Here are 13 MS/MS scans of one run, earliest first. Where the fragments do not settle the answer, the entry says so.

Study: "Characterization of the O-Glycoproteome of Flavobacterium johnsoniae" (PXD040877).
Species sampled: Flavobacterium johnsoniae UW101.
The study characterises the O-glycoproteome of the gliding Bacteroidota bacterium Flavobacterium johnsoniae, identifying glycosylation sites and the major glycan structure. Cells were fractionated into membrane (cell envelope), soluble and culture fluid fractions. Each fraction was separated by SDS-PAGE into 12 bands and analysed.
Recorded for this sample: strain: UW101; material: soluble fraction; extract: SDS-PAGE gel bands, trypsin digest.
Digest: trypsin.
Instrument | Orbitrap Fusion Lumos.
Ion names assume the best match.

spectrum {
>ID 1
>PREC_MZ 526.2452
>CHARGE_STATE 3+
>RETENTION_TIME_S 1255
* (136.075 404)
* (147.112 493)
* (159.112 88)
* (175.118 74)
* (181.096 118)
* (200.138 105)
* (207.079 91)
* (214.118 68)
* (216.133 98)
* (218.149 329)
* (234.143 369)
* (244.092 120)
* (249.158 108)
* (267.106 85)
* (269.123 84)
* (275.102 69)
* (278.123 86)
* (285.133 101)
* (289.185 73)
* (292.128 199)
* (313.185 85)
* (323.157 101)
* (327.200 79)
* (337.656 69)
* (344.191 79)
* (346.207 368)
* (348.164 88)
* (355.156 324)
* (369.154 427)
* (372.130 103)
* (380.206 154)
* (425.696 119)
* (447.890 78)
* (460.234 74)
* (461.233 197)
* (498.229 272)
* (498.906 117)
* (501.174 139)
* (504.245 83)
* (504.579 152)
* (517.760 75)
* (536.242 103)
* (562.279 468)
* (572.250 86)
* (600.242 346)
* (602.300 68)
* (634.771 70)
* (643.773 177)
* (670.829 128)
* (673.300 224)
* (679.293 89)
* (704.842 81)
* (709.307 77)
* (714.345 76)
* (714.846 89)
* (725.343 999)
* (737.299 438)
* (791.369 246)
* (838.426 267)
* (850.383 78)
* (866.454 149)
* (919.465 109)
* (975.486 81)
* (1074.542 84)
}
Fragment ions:
mz,ion
136.08,imm(Y)
147.11,y1
200.14,y2-H2O
207.08,a2
218.15,y2
244.09,DGA internal
267.11,HE internal
289.19,y3
346.21,y4
369.15,b6^2
372.13,b3
425.70,b7^2
461.23,y5
501.17,b4
504.25,p-CH4SO^3
504.58,p-CH4SO^3 M+1
536.24,b5-CH4SO
562.28,y6
572.25,a5
600.24,b5
602.30,y11^2
634.77,b11-H2O^2
643.77,b11^2
670.83,y12^2
673.30,b6-CH4SO
679.29,b12^2
709.31,a6
714.35,y13^2
714.85,y13^2 M+1
725.34,y7
737.30,b6
838.43,y8
850.38,b7
975.49,y9
1074.54,y10
Ranked matches:
1. M(ox)SHEVHIYTDGAAK selected as M+2 (confidence 99%)
Protein: ribonuclease H (Fjoh_1135, A5FKU5)
Species: Flavobacterium johnsoniae
Order taken from the database: none

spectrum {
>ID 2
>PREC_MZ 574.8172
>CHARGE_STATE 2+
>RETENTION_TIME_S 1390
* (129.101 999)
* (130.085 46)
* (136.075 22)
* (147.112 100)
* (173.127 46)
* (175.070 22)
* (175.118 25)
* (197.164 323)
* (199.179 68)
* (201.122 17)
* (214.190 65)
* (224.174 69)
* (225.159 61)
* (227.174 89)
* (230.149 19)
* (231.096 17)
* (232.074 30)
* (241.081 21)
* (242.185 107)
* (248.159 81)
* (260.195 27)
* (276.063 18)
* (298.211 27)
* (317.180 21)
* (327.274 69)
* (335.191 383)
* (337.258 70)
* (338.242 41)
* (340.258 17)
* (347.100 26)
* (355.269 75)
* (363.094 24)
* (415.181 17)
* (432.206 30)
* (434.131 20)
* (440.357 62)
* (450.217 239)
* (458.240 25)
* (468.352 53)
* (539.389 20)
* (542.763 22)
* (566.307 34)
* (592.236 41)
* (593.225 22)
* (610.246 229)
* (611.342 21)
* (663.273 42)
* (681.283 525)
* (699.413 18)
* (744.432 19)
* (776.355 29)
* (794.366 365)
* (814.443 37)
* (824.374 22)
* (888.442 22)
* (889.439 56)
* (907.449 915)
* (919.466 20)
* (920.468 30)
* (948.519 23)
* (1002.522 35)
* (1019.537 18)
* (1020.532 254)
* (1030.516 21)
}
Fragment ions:
mz,ion
129.10,y1-H2O
130.09,y1-NH3
147.11,y1
199.18,IL-CO internal
214.19,a2
224.17,b2-H2O
225.16,b2-NH3
227.17,IL internal
230.15,y2-H2O
232.07,AC(cam) internal
242.19,b2
248.16,y2
276.06,C(cam)N(deam) internal
298.21,LIA internal
317.18,y3-H2O
327.27,a3
335.19,y3
337.26,b3-H2O
338.24,b3-NH3
340.26,ILI internal
347.10,AC(cam)N(deam) internal
355.27,b3
363.09,C(cam)N(deam)S internal
432.21,y4-H2O
434.13,AC(cam)N(deam)S internal
440.36,a4
450.22,y4
458.24,LIAC(cam) internal
468.35,b4
539.39,b5
566.31,p-NH3^2
592.24,y5-H2O
593.23,y5-NH3
610.25,y5
663.27,y6-H2O
681.28,y6
699.41,b6
776.36,y7-H2O
794.37,y7
814.44,b7
889.44,y8-H2O
907.45,y8
1002.52,b9
1020.53,y9
Ranked matches:
1. KILIAC(cam)N(deam)STK (confidence 99%)
Protein: Peptidase family S9B, dipeptidylpeptidase IV domain protein (Fjoh_1419, A5FK22)
Species: Flavobacterium johnsoniae
Order taken from the database: none

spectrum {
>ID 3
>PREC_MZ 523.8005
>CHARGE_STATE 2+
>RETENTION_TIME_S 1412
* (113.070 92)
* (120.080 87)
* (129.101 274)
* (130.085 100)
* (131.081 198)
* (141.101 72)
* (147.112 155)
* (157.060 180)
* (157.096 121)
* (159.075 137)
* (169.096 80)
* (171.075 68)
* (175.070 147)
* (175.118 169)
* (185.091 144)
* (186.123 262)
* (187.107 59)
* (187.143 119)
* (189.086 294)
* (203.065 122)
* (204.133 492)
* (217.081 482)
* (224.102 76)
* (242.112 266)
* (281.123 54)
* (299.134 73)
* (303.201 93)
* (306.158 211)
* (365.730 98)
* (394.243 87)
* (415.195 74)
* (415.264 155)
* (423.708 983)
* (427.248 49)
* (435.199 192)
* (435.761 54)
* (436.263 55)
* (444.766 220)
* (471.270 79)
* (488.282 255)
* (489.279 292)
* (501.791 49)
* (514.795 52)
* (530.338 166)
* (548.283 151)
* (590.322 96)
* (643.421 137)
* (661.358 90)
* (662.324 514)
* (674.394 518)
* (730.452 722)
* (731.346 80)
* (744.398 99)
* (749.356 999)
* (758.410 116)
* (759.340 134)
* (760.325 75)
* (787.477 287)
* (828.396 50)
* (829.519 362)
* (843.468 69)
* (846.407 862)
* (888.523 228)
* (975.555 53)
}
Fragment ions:
mz,ion
129.10,y1-H2O
130.09,y1-NH3
131.08,a2
147.11,y1
159.08,b2
186.12,y2-H2O
187.11,y2-NH3
204.13,y2
242.11,b3-H2O
303.20,y3
394.24,y6^2
435.76,y7-H2O^2
436.26,y7-H2O^2 M+1
444.77,y7^2
471.27,y4-H2O
488.28,y8^2
489.28,y4
514.80,p-H2O^2
674.39,y5
744.40,b6
787.48,y6
843.47,b7
888.52,y7
975.56,y8
Ranked matches:
1. ASTIK(cam)WVGK (confidence 90%)
Protein: Lipid/polyisoprenoid-binding YceI-like domain-containing protein (Fjoh_4888, A5FA81)
Species: Flavobacterium johnsoniae
Order taken from the database: none

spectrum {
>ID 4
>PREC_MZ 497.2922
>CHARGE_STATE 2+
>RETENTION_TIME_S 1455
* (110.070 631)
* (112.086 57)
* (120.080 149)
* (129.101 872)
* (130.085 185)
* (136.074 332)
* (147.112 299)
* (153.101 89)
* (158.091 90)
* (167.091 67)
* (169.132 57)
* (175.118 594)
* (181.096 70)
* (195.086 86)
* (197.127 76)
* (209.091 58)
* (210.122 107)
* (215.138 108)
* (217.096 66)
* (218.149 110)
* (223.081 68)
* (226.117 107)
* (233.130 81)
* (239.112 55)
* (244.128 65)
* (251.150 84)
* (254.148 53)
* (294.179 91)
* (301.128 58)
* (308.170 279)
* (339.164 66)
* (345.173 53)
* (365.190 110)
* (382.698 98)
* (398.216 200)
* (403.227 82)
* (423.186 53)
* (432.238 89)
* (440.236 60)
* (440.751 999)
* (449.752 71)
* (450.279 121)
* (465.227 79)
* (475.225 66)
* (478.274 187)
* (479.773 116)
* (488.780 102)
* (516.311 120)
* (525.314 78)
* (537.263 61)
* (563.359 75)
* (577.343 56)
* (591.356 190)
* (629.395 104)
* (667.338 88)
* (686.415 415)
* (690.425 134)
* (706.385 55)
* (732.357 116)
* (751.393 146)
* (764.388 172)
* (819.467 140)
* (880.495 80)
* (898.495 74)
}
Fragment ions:
mz,ion
110.07,imm(H)
112.09,imm(R-NH3)
158.09,y1-NH3
175.12,y1
308.17,b2
365.19,b3
403.23,y3
432.24,y7-NH3^2
440.75,y7^2
450.28,a4
478.27,b4
488.78,p-NH3^2
516.31,y4
563.36,a5
591.36,b5
629.40,y5
686.42,y6
690.43,b6
819.47,b7
880.50,y7
Ranked matches:
1. IH(cam)GLIVER (confidence 90%)
Protein: glutaryl-CoA dehydrogenase (ETF) (Fjoh_1290, A5FKE5)
Species: Flavobacterium johnsoniae
Order taken from the database: none

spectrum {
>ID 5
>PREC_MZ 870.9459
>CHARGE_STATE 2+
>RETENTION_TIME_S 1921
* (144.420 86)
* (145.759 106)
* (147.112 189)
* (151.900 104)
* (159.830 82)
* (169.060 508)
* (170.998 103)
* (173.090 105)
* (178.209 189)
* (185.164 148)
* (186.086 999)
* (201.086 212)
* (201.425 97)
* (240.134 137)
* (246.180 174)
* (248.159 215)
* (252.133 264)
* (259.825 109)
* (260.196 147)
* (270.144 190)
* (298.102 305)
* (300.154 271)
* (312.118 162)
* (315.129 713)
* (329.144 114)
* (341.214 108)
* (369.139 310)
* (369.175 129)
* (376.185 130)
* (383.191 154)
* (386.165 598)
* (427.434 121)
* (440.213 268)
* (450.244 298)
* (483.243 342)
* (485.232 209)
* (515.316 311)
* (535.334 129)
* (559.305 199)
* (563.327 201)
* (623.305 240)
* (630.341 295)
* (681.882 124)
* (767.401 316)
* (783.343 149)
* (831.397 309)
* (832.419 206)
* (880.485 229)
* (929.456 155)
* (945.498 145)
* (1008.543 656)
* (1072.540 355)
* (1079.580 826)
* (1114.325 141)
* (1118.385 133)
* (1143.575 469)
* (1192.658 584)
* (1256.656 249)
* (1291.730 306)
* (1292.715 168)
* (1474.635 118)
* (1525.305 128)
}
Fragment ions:
mz,ion
147.11,y1
169.06,b2-NH3
186.09,b2
248.16,y2
298.10,b3-NH3
300.15,EAV internal
315.13,b3
329.14,QEA internal
369.14,b4-NH3
386.17,b4
485.23,b5
559.31,y5-CH4SO
623.31,y5
630.34,y6-CH4SO
767.40,y7-CH4SO
831.40,y7
880.49,y8-CH4SO
1008.54,y10-CH4SO
1072.54,y10
1079.58,y11-CH4SO
1143.58,y11
1192.66,y12-CH4SO
1256.66,y12
1291.73,y13-CH4SO
Ranked matches:
1. GQEAVLAGALHAM(ox)DLTK (confidence 99%)
Protein: Pyruvate dehydrogenase E1 component subunit alpha (pdhA, A5FJN8)
Species: Flavobacterium johnsoniae
Order taken from the database: G1-Q2, G8-L10, H11-A12, M13-L15

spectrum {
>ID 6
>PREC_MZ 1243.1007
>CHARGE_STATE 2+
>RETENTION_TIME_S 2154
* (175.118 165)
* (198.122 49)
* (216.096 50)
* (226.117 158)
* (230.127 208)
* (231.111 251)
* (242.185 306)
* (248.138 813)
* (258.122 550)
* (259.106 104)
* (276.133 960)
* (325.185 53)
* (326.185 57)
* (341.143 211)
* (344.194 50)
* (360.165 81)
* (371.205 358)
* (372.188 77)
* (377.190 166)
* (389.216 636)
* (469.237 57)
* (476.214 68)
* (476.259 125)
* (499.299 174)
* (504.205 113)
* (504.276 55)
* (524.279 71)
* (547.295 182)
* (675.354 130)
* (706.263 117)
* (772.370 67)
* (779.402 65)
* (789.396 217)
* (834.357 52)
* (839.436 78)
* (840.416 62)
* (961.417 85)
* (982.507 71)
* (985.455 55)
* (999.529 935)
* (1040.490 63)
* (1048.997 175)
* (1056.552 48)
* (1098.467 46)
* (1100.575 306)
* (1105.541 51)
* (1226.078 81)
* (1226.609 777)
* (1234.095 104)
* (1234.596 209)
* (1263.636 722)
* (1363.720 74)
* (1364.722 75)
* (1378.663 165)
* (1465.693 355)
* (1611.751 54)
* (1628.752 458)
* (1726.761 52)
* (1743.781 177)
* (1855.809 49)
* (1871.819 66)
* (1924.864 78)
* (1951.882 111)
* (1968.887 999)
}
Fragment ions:
mz,ion
175.12,y1
198.12,PQ-CO internal
226.12,PQ internal
242.19,IK internal
248.14,a2
258.12,b2-H2O
259.11,b2-NH3
276.13,b2
325.19,PIN internal
341.14,PQD internal
360.17,y2-NH3
371.21,b3-H2O
372.19,b3-NH3
377.19,y2
389.22,b3
469.24,KPQD internal
476.26,y3
499.30,b4-H2O
504.21,PQDY internal
524.28,PINQA internal
547.30,y4
675.35,y5
706.26,PQDYSD internal
772.37,y6-NH3
789.40,y6
839.44,b7-H2O
840.42,b7-NH3
982.51,y8-NH3
999.53,y8
1040.49,y17-NH3^2
1049.00,y17^2
1100.58,y9
1105.54,y18^2
1234.10,p-H2O^2
1234.60,p-NH3^2
1263.64,y10
1378.66,y11
1465.69,y12
1628.75,y13
1726.76,y14-NH3
1743.78,y14
1951.88,y16-NH3
1968.89,y16
Ranked matches:
1. QFIKPQDYSDYTPINQAVW(ox)R (confidence 90%)
Protein: Aromatic amino acid hydroxylase (Fjoh_1902, A5FIM7)
Species: Flavobacterium johnsoniae
Order taken from the database: Q1-F2, P5-Q6, P13-I14

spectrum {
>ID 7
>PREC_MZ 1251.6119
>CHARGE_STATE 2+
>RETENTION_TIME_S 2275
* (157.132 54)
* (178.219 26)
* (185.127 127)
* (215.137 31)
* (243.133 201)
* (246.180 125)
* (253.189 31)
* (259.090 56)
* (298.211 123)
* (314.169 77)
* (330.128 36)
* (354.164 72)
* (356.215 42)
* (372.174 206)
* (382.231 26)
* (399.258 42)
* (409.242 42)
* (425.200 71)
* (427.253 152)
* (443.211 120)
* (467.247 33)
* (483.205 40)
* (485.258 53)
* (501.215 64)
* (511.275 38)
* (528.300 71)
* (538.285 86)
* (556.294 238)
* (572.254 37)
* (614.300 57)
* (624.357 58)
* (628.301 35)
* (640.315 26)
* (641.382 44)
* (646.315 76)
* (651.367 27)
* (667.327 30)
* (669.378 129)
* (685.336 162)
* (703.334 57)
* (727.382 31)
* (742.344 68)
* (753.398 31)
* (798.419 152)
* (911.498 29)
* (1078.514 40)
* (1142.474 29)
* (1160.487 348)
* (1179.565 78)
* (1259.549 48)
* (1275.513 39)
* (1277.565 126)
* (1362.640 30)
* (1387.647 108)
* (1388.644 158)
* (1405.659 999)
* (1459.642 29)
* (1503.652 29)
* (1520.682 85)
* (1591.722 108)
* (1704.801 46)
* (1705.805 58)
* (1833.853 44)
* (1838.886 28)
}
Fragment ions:
mz,ion
157.13,a2
185.13,b2
215.14,IE-CO internal
243.13,IE internal
246.18,y2
259.09,EE internal
298.21,b3
314.17,EIA internal
354.16,IEE-H2O internal
356.22,LIE internal
372.17,IEE internal
399.26,a4
409.24,b4-H2O
427.25,b4
485.26,LIEE internal
501.22,EELE internal
528.30,a5
538.29,b5-H2O
556.29,b5
628.30,PETGSR internal
641.38,a6
646.32,y5-H2O
651.37,b6-H2O
669.38,b6
703.33,y12^2
798.42,b7
911.50,b8
1078.51,y9
1179.57,y10
1387.65,y12-H2O
1388.64,y12-NH3
1405.66,y12
1503.65,y13-NH3
1520.68,y13
1591.72,y14
1704.80,y15
1705.81,y15 M+1
1833.85,y16
1838.89,b17
Ranked matches:
1. ALIEELEIADPETGSRNW(ox)TDVK (confidence 70%)

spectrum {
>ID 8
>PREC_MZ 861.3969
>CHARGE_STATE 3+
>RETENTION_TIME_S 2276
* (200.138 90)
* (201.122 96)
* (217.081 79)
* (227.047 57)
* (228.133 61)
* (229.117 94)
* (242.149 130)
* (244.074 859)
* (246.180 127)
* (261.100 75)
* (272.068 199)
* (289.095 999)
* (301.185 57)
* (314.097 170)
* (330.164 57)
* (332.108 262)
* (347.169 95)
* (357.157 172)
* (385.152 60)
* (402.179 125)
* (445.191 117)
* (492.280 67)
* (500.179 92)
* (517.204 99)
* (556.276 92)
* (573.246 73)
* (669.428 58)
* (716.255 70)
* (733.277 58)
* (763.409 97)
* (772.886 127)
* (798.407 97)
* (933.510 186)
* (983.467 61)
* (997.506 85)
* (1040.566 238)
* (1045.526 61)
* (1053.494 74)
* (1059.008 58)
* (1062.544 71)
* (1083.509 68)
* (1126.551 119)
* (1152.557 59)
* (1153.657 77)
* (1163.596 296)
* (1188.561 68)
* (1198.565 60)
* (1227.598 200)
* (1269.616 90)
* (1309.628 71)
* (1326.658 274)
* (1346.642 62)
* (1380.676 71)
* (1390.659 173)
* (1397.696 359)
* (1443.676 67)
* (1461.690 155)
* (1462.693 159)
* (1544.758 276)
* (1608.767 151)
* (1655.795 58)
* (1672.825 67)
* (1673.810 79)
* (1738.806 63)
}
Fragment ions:
mz,ion
246.18,y2
261.10,a2
272.07,b2-NH3
289.10,b2
314.10,DTD-H2O internal
330.16,IDT internal
332.11,DTD internal
347.17,QFA internal
385.15,b3-NH3
402.18,b3
445.19,IDTD internal
492.28,y4-CH4SO
500.18,b4-NH3
517.20,b4
556.28,y4
716.26,b6-NH3
733.28,b6
763.41,y6-CH4SO
933.51,y8-CH4SO
997.51,y8
1062.54,y9-CH4SO
1126.55,y9
1163.60,y10-CH4SO
1227.60,y10
1326.66,y11-CH4SO
1390.66,y11
1397.70,y12-CH4SO
1443.68,y12-H2O
1461.69,y12
1462.69,y12 M+1
1544.76,y13-CH4SO
1608.77,y13
1672.83,y14-CH4SO
Ranked matches:
1. (carb)-MNIDTDLQFAYTEGIRDYM(ox)VK (confidence 75%)

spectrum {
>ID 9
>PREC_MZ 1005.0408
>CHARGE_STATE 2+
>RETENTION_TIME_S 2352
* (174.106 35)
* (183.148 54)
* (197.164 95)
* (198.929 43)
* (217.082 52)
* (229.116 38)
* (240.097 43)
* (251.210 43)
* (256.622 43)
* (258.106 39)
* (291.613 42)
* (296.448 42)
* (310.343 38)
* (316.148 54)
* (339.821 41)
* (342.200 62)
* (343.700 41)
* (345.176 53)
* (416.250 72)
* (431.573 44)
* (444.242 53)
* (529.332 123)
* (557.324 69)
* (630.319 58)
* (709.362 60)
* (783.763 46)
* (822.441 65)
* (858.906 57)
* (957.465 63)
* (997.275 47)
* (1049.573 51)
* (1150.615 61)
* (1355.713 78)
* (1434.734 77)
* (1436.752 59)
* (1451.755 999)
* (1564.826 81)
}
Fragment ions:
mz,ion
217.08,SE internal
229.12,EV internal
316.15,SEV internal
342.20,EVI internal
345.18,b3
416.25,a4
444.24,b4
529.33,a5
557.32,b5
630.32,PGFTNI internal
709.36,y6
822.44,y7
1049.57,y9
1150.62,y10
1434.73,y13-NH3
1451.76,y13
1564.83,y14
Ranked matches:
1. KSEVIPGFTNIISVYANR selected as M+1 (confidence 90%)
Protein: Short-chain dehydrogenase/reductase SDR (Fjoh_3794, A5FDB8)
Species: Flavobacterium johnsoniae
Order taken from the database: K1-E3, P6-F8, N10-I11, S13-R18

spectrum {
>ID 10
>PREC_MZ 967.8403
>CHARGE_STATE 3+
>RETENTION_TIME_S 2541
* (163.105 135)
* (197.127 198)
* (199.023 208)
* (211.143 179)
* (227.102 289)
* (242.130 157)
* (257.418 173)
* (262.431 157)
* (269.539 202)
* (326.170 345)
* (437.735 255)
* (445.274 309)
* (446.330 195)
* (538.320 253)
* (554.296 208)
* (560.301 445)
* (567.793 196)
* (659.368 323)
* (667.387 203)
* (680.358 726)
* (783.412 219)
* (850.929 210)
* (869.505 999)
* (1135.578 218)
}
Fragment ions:
mz,ion
197.13,VP internal
211.14,PL internal
227.10,b2
326.17,PEV internal
437.74,b8^2
445.27,y4
538.32,PLVDL internal
554.30,PPM(ox)LV internal
560.30,y5
567.79,b10^2
659.37,y6
680.36,b6
869.51,y8
Ranked matches:
1. (+26)-EAKPEVPPM(ox)LVLDENGTAVPLVDLQGK (confidence 35%)

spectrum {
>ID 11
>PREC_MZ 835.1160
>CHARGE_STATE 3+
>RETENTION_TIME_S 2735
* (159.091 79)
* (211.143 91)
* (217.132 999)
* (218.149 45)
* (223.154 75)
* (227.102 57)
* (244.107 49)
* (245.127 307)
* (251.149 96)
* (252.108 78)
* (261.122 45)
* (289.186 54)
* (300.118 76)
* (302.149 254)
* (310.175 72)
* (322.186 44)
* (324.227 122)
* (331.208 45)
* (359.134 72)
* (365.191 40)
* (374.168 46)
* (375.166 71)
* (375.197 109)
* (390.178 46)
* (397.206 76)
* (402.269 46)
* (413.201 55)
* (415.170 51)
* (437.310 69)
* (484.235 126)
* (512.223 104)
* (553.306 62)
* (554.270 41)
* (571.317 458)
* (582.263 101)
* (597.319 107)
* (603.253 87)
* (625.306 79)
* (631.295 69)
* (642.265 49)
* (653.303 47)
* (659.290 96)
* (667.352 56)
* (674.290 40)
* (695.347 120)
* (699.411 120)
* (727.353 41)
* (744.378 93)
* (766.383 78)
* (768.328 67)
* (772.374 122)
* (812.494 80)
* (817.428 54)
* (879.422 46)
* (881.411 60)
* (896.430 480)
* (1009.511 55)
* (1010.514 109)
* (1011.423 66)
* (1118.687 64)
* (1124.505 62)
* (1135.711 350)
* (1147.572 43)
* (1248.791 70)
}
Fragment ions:
mz,ion
159.09,imm(W)
211.14,LP internal
217.13,a2
223.15,HL-CO internal
227.10,PE internal
244.11,GW internal
245.13,b2
251.15,HL internal
302.15,b3
322.19,AHL internal
324.23,LPL internal
359.13,GWD internal
374.17,PEF internal
375.20,y4
437.31,LPLI internal
571.32,y6
582.26,PEFAH internal
603.25,b5
674.29,b6
695.35,PEFAHL internal
699.41,y7
812.49,y8
1118.69,y11-NH3
1135.71,y11
1248.79,y12
Ranked matches:
1. (+26)-AFGWDAPEFAHLPLILKPVGNGK (confidence 35%)

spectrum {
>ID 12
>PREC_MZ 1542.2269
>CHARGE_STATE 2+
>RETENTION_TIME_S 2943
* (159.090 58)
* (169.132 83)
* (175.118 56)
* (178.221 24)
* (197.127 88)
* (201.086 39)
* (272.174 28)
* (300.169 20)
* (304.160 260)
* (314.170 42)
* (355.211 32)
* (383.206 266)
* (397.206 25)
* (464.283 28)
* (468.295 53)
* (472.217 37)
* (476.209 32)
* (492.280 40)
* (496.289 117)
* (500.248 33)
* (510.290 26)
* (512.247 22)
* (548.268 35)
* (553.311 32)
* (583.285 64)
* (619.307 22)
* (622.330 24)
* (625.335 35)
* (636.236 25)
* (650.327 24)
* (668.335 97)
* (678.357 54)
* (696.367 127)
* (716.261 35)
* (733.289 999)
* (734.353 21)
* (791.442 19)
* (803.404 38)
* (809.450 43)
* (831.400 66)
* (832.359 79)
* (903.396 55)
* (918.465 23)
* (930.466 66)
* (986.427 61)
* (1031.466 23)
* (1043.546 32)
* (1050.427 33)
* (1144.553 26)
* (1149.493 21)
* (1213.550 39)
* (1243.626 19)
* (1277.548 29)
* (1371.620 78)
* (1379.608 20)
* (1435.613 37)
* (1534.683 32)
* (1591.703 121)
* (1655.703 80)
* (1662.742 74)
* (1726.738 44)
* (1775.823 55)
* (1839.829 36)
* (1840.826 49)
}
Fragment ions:
mz,ion
159.09,imm(W)
169.13,PV-CO internal
175.12,y1
197.13,PV internal
201.09,b2
272.17,WI-CO internal
300.17,WI internal
304.16,y2
314.17,b3
383.21,PVW internal
472.22,WIGD internal
476.21,y4
492.28,b5-H2O
496.29,IPVW internal
510.29,b5
553.31,PVWIG internal
636.24,y5
668.34,PVWIGD internal
678.36,b6-H2O
696.37,b6
716.26,y6-NH3
733.29,y6
791.44,b7-H2O
809.45,b7
832.36,y7
903.40,y8
986.43,y9-CH4SO
1050.43,y9
1144.55,b10
1149.49,y10
1213.55,y12-CH4SO
1243.63,b11
1277.55,y12
1371.62,y14-CH4SO
1435.61,y14
1534.68,y15-CH4SO
1591.70,y16-CH4SO
1655.70,y16
1662.74,y17-CH4SO
1726.74,y17
1775.82,y18-CH4SO
1839.83,y18
1840.83,y18 M+1
Ranked matches:
1. EAIPVWIGDYVLAGYGTGAVM(ox)AVPC(cam)GDER selected as M+1 (confidence 99%)
Protein: Leucine--tRNA ligase (leuS, A5FMG2)
Species: Flavobacterium johnsoniae
Order taken from the database: E1-A2, P4-V5, G8-Y10, G14-Y15, G16-T17, G18-A19, G26-D27

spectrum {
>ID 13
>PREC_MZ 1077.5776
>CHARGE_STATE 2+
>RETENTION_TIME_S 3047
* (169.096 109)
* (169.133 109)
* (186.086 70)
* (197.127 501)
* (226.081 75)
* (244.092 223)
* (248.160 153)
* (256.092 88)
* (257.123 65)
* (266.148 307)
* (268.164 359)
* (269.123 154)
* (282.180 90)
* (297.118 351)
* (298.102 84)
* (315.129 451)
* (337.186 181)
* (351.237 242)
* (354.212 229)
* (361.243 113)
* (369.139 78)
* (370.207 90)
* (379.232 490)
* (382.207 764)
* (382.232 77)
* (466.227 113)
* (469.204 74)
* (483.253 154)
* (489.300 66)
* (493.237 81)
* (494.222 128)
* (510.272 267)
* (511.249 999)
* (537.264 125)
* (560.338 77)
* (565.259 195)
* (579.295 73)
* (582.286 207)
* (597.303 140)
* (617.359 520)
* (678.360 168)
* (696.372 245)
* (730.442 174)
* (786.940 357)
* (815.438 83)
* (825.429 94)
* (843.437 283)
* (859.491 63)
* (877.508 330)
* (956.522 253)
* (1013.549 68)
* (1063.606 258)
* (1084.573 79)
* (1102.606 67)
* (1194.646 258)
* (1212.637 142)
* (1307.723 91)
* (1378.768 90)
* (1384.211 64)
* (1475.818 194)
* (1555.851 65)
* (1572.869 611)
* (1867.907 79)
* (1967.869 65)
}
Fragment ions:
mz,ion
169.10,AP internal
169.13,a2
186.09,AN internal
197.13,b2
226.08,NE-H2O internal
244.09,NE internal
248.16,y2
257.12,GAQ internal
266.15,APP internal
268.16,b3
282.18,PAI internal
297.12,ANE-H2O internal
315.13,ANE internal
337.19,APPA internal
354.21,a4
361.24,y3
370.21,IGAQ internal
379.23,PPAI internal
382.21,b4
483.25,a5
489.30,y4
493.24,b5-H2O
494.22,b5-NH3
510.27,PPAIM internal
511.25,b5
560.34,y5
565.26,b6-NH3
582.29,b6
597.30,PPAIMS internal
617.36,y6
730.44,y7
786.94,y15^2
859.49,y8-H2O
877.51,y8
1063.61,y10
1194.65,y11
1307.72,y12
1378.77,y13
1475.82,y14
1555.85,y15-NH3
1572.87,y15
Ranked matches:
1. (+26)-LGANEAPPAIMSVFIGAQLTK (confidence 85%)
Protein: Glutamine synthetase, catalytic region (Fjoh_2345, A5FHE2)
Species: Flavobacterium johnsoniae
Order taken from the database: L1-G2, S12-V13, T20-K21